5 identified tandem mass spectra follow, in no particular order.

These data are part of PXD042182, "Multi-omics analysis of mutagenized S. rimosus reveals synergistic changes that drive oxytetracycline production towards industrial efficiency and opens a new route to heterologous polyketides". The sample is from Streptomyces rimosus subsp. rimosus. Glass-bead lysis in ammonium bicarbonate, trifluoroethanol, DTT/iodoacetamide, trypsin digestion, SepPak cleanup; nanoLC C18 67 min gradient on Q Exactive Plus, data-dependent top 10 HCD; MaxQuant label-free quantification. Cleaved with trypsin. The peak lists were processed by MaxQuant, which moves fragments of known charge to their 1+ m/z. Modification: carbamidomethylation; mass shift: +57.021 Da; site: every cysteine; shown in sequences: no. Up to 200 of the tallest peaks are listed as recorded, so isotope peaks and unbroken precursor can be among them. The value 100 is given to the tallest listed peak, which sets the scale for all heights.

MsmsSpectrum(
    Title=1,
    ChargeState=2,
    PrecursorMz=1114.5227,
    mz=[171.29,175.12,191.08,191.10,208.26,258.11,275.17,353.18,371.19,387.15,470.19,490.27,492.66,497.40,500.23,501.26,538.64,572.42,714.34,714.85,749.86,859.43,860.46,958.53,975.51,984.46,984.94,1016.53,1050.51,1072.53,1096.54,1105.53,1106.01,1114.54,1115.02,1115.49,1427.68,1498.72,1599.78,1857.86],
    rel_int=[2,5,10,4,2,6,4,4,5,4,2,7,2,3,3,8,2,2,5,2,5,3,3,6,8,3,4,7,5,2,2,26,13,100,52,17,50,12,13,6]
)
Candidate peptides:
#1 ELQEETAPEEERPAESGAGAK [0.90]
Modifications: none; Chemical formula: C91H146N26O39; Theoretical neutral mass: 2227.0240 Da; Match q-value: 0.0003
Peaks accounted for: internal QE at 258.11, y(3) at 275.17, b(3)-H2O at 353.18, b(3) at 371.19, internal QEE at 387.15, y(6) at 490.27, b(4) at 500.23, y(14)^2 at 714.34, y(15)^2 at 749.86, y(19)-H2O^2 at 984.46, y(19)-NH3^2 at 984.94, y(11) at 1072.53, precursor-H2O^2 at 1105.53, precursor-NH3^2 at 1106.01, y(14) at 1427.68, y(15) at 1498.72, y(16) at 1599.78, y(18) at 1857.86

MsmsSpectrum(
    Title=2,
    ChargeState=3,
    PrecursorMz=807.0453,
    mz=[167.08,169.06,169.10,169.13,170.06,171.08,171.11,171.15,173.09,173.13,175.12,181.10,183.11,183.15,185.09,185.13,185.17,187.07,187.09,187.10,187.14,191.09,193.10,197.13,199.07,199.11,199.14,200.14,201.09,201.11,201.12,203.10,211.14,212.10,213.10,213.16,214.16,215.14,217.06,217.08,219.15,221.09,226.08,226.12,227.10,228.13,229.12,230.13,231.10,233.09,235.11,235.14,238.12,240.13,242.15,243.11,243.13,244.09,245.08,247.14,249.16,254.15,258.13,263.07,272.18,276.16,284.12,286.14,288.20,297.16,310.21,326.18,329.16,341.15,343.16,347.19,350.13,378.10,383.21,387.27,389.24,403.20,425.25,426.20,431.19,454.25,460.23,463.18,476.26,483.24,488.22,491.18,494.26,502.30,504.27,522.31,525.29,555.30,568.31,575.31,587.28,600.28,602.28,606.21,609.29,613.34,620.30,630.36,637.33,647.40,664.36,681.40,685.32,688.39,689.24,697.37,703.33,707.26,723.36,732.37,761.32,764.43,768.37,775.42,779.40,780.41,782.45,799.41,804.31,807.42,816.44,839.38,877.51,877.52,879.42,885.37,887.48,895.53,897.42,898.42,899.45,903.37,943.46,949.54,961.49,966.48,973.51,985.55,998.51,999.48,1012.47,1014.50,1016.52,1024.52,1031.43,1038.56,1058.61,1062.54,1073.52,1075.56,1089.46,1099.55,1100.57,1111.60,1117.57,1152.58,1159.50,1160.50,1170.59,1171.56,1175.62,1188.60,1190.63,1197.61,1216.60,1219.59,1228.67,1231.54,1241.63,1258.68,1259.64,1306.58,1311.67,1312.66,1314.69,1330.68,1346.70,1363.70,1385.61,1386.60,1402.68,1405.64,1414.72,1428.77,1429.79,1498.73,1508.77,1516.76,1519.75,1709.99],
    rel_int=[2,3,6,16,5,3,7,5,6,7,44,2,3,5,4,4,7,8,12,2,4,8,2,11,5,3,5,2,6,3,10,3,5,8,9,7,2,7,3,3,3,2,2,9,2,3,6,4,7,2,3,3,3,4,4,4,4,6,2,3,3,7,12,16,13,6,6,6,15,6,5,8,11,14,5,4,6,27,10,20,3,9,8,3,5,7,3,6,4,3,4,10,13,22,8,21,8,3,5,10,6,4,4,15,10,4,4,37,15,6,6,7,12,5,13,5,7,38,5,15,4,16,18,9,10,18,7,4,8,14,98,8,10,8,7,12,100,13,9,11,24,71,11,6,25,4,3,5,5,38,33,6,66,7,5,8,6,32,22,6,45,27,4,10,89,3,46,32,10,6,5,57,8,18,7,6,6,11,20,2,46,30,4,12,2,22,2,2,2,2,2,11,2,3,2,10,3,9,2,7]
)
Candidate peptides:
#1 M[Oxidation]DDLDTPVWAAATEAWQDVIR [0.99]
Modifications: oxidation on M1; Chemical formula: C106H159N27O36S; Theoretical neutral mass: 2418.1162 Da; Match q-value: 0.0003
Peaks accounted for: internal PV-CO at 169.13, internal TP-CO at 171.11, internal AT at 173.09, y(1) at 175.12, internal TP-H2O at 181.10, internal VI-CO at 185.17, internal PV at 197.13, b(2)-CH4SO at 199.07, internal TP at 199.11, internal EA at 201.09, internal DL-CO at 201.12, internal TE-CO at 203.10, internal VI at 213.16, internal DT at 217.08, internal DL at 229.12, internal WA-CO at 230.13, internal TE at 231.10, internal QD at 244.09, internal WA at 258.13, b(2) at 263.07, y(2) at 288.20, internal WAA at 329.16, internal QDV at 343.16, b(3) at 378.10, internal PVW at 383.21, y(3) at 387.27, internal PVWA at 454.25, a(4) at 463.18, internal TEAW at 488.22, b(4) at 491.18, y(4) at 502.30, internal PVWAA at 525.29, b(5) at 606.21, y(5)-NH3 at 613.34, y(5) at 630.36, b(6)-H2O at 689.24, b(6) at 707.26, y(6)-NH3 at 799.41, b(7) at 804.31, y(6) at 816.44, b(8)-CH4SO at 839.38, b(8)-H2O at 885.37, y(7) at 887.48, b(8) at 903.37, y(8)-H2O at 998.51, y(8) at 1016.52, b(9) at 1089.46, y(9)-H2O at 1099.55, y(9)-H2O iso1 at 1100.57, y(9) at 1117.57, y(10)-H2O at 1170.59, y(10) at 1188.60, b(11) at 1231.54, y(11)-H2O at 1241.63, y(11) at 1259.64, y(12)-H2O at 1312.66, y(12) at 1330.68, b(13)-H2O at 1385.61, y(13) at 1516.76

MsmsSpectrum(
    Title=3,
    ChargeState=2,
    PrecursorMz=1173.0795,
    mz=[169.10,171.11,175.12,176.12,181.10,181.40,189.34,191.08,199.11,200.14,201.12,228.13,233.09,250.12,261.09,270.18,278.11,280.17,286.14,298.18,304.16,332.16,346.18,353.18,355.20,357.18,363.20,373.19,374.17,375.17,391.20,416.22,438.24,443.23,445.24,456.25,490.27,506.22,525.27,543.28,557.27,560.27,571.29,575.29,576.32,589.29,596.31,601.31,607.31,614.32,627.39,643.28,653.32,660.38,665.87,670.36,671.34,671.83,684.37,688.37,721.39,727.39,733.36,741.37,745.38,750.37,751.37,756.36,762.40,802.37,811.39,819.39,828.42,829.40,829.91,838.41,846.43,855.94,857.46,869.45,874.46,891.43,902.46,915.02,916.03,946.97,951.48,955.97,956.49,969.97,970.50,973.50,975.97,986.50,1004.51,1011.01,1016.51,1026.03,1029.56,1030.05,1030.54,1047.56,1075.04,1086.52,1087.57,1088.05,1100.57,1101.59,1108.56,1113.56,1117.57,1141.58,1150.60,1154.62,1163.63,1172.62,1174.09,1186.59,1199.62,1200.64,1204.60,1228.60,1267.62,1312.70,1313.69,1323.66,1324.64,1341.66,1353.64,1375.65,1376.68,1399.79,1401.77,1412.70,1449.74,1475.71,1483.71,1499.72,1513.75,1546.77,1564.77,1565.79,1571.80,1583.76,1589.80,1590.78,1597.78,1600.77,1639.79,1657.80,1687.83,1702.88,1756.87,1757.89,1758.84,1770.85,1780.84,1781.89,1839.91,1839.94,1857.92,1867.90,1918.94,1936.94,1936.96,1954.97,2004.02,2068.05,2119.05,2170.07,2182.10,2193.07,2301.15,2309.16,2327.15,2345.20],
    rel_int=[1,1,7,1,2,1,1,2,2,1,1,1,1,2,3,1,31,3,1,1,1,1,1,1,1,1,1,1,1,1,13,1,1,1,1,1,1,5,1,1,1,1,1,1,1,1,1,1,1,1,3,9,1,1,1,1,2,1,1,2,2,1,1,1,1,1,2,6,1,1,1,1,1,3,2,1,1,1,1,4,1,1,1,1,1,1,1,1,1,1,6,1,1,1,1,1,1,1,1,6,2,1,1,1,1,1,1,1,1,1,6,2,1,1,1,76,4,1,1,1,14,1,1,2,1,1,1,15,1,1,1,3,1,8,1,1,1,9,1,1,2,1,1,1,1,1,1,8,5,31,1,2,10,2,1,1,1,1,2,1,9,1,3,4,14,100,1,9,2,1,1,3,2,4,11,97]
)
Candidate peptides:
#1 YNIPTVGTSAHSFTLLHDSER [0.99]
Modifications: none; Chemical formula: C103H157N29O34; Theoretical neutral mass: 2344.1448 Da; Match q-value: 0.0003
Peaks accounted for: internal PT-CO at 171.11, y(1) at 175.12, y(1) iso1 at 176.12, internal PT-H2O at 181.10, internal PT at 199.11, internal NI-CO at 200.14, internal TV at 201.12, internal NI at 228.13, a(2) at 250.12, b(2)-NH3 at 261.09, b(2) at 278.11, internal PTV-H2O at 280.17, internal PTV at 298.18, y(2) at 304.16, internal PTVG at 355.20, a(3) at 363.20, b(3)-H2O at 373.19, b(3)-NH3 at 374.17, b(3) at 391.20, internal PTVGT at 456.25, y(4) at 506.22, internal PTVGTS at 543.28, b(11)^2 at 571.29, b(5) at 589.29, y(5) at 643.28, b(6)-H2O at 670.36, y(11)^2 at 671.34, b(6) at 688.37, b(7)-H2O at 727.39, y(13)-H2O^2 at 741.37, y(13)^2 at 750.37, y(6) at 756.36, b(8)-H2O at 828.42, y(15)^2 at 829.40, y(15)^2 iso1 at 829.91, b(8) at 846.43, y(7) at 869.45, y(8) at 970.50, b(10)-H2O at 986.50, b(10) at 1004.51, y(19)-NH3^2 at 1026.03, y(9) at 1117.57, b(11) at 1141.58, y(10)-H2O at 1186.59, y(10) at 1204.60, b(12) at 1228.60, y(11)-NH3 at 1324.64, y(11) at 1341.66, y(12) at 1412.70, y(13) at 1499.72, b(15)-H2O at 1571.80, y(14)-NH3 at 1583.76, b(15) at 1589.80, y(14) at 1600.77, y(15)-H2O at 1639.79, y(15) at 1657.80, b(16) at 1702.88, y(16) at 1756.87, y(17)-H2O at 1839.91, b(17) at 1839.94, y(17) at 1857.92, b(18)-H2O at 1936.96, b(18) at 1954.97, y(19) at 2068.05, y(20) at 2182.10

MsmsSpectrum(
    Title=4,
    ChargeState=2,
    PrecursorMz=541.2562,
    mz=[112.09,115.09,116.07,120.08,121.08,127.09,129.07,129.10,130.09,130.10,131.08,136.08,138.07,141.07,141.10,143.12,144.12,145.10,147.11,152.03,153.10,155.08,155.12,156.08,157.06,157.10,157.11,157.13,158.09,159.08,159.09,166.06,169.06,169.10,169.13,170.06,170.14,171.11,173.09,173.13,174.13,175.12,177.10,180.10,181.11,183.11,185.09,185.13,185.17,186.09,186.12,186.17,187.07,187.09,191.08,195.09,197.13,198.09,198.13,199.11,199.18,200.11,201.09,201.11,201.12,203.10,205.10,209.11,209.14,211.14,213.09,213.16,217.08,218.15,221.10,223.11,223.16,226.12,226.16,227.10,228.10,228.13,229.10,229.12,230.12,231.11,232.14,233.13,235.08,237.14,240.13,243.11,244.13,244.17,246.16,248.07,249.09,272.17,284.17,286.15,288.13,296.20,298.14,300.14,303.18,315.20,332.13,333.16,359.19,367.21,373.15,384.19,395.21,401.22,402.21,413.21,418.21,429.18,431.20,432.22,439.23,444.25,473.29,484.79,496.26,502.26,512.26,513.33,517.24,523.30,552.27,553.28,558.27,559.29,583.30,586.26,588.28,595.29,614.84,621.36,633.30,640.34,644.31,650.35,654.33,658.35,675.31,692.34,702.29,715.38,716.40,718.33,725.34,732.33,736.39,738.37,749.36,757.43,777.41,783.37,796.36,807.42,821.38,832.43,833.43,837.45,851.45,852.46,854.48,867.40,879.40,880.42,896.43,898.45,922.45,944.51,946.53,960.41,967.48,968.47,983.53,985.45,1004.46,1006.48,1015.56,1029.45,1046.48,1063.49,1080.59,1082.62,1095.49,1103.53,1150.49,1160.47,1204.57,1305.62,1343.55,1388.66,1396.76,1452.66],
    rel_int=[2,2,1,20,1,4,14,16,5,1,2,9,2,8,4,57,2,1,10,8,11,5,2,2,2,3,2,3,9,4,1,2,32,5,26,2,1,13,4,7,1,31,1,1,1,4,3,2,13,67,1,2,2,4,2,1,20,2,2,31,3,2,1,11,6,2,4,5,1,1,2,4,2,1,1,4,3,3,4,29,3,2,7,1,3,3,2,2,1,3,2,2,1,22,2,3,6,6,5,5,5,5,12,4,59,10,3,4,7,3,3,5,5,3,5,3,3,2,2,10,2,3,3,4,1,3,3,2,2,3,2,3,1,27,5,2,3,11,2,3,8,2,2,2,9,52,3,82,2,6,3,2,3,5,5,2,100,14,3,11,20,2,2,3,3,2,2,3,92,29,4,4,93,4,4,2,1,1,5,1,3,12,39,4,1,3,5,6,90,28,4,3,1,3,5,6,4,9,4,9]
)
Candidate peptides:
#1 GQFGPYEQR [0.99]
Modifications: none; Chemical formula: C48H68N14O15; Theoretical neutral mass: 1080.4989 Da; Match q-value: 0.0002
Peaks accounted for: imm. R-NH3 at 112.09, imm. F at 120.08, imm. F iso1 at 121.08, imm. Y at 136.08, y(1)-H2O at 157.11, a(2) at 158.09, b(2)-NH3 at 169.06, b(2)-NH3 iso1 at 170.06, y(1) at 175.12, b(2) at 186.09, y(2)-NH3 at 286.15, y(2) at 303.18, b(3) at 333.16, b(4)-NH3 at 373.15, y(3) at 432.22, y(4) at 595.29, y(5)-NH3 at 675.31, y(5) at 692.34, y(6)-NH3 at 732.33, y(6) at 749.36, y(7)-NH3 at 879.40, y(7) at 896.43, y(8)-H2O at 1006.48

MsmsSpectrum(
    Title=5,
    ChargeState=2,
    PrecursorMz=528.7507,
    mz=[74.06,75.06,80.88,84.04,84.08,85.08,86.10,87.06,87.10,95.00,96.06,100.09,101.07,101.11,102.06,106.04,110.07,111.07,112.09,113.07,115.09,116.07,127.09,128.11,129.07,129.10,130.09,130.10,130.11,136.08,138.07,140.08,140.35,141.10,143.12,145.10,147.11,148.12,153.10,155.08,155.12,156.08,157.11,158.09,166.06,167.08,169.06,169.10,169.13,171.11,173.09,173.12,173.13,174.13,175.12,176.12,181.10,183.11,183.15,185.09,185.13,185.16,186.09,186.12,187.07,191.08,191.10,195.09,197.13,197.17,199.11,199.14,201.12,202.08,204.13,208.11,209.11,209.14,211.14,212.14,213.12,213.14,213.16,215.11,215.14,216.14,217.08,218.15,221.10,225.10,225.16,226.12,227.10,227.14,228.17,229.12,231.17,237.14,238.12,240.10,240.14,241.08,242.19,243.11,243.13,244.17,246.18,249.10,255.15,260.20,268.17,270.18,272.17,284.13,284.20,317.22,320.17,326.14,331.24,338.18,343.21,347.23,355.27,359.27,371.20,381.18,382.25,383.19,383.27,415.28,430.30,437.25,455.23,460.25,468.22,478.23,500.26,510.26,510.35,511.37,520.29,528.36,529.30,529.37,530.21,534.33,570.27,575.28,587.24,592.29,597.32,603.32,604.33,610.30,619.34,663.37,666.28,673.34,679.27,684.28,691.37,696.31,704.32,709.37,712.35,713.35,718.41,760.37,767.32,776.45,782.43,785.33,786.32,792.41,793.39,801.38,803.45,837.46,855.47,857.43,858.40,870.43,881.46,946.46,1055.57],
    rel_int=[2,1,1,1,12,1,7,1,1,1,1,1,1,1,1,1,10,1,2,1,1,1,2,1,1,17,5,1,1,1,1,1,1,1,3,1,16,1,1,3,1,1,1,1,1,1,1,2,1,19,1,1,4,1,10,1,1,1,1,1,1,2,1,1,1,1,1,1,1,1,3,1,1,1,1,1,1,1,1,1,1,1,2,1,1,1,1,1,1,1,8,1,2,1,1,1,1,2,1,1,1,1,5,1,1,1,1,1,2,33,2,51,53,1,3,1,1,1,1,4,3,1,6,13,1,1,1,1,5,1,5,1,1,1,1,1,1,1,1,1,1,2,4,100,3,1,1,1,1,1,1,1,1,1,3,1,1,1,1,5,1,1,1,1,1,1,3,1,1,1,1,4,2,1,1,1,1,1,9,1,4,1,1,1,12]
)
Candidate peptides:
#1 TPGPESTDPR [0.99]
Modifications: none; Chemical formula: C43H69N13O18; Theoretical neutral mass: 1055.4884 Da; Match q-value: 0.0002
Peaks accounted for: a(1) at 74.06, imm. E-H2O at 84.04, imm. E at 102.06, imm. R-NH3 at 112.09, y(1)-H2O at 157.11, y(1)-NH3 at 158.09, a(2) at 171.11, y(1) at 175.12, y(1) iso1 at 176.12, b(2)-H2O at 181.10, b(2) at 199.11, b(3)-H2O at 238.12, y(2)-NH3 at 255.15, y(2) at 272.17, internal GPE at 284.13, y(9)^2 at 478.23, internal PESTD at 530.21, y(5) at 575.28, y(6) at 704.32, b(8)-H2O at 767.32, b(8) at 785.33, y(7) at 801.38, y(8) at 858.40